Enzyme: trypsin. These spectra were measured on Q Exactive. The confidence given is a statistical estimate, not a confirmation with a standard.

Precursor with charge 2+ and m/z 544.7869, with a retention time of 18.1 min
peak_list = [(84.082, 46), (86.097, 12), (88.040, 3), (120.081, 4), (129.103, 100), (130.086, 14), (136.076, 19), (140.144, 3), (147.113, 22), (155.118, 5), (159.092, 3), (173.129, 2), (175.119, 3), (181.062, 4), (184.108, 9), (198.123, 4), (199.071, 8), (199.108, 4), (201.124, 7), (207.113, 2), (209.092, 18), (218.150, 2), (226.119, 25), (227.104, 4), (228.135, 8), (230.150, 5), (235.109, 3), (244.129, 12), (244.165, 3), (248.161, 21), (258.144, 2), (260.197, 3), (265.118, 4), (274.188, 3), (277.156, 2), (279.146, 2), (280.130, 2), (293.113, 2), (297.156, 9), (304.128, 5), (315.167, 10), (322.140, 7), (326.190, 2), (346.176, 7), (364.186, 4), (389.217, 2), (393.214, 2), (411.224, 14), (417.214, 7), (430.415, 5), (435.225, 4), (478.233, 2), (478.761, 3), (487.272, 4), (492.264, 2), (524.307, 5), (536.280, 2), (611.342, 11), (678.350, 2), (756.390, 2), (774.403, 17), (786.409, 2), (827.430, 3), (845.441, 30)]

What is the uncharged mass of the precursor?
1087.559 Da, which is the difference m/z − 1.00728 multiplied by 2.

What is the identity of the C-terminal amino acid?
K (lysine).

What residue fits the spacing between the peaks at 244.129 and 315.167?
The residue mass of alanine (A) is 71.037, which matches the gap of 71.038.

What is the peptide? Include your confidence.
DKAYSLYTK (prob. 99%)

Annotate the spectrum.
{"147.113": "y1", "248.161": "y2", "411.224": "y3", "524.307": "y4", "611.342": "y5", "774.403": "y6", "845.441": "y7", "487.272": "y8²⁺", "244.129": "b2", "315.167": "b3", "478.233": "b4", "678.350": "b6", "129.103": "y1-H2O", "130.086": "y1-NH3", "230.150": "y2-H2O", "393.214": "y3-H2O", "756.390": "y6-H2O", "827.430": "y7-H2O", "478.761": "y8-NH3²⁺", "226.119": "b2-H2O", "227.104": "b2-NH3", "297.156": "b3-H2O", "88.040": "a1", "173.129": "internal SL-CO", "201.124": "internal SL", "207.113": "internal AY-CO", "235.109": "internal AY", "265.118": "internal YT", "277.156": "internal LY", "304.128": "internal AYS-H2O", "322.140": "internal AYS", "346.176": "internal YSL-H2O", "364.186": "internal YSL", "435.225": "internal AYSL", "84.082": "imm(K-NH3)", "86.097": "imm(L/I)", "136.076": "imm(Y)"}

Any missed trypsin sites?
The peptide has 1, after K2.

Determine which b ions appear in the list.
b2, b3, b4 and b6.

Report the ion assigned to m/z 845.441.
m/z: 845.441 | Ion: y7 | Description: the last 7 residues (AYSLYTK), charge 1+

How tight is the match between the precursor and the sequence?
A theoretical m/z of 544.7848 puts the error at +3.9 ppm.